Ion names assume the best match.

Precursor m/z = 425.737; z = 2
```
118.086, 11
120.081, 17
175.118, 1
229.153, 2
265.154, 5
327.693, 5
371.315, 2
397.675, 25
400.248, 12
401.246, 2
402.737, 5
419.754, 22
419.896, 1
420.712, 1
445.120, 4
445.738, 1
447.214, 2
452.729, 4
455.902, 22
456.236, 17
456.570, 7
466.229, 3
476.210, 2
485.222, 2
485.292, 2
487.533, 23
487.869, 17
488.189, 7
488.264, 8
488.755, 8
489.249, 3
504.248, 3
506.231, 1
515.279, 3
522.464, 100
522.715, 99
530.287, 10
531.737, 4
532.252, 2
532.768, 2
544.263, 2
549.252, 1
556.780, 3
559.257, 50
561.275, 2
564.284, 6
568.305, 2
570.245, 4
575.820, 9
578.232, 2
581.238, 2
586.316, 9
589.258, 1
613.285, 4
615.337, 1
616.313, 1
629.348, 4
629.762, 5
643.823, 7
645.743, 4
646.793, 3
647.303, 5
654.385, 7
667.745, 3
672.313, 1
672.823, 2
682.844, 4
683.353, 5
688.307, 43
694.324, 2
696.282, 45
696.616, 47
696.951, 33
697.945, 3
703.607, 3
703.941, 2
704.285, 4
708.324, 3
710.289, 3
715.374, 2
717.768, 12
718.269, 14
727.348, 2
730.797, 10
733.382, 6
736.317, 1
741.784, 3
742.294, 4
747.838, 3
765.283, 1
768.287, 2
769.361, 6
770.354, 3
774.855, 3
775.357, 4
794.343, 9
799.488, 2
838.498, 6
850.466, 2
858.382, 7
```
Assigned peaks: no assignments
Rank 1: unassigned

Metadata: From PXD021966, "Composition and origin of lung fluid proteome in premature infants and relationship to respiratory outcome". The sample derives from Homo sapiens. Tracheal aspirate supernatants and plasma reduced with DTT, alkylated with iodoacetamide, trypsin digested; label-free nanoUPLC (NanoAcquity) MS/MS on Q Exactive Plus; Protein Prospector quantitation. Protease: trypsin. Precursors were fragmented using HCD.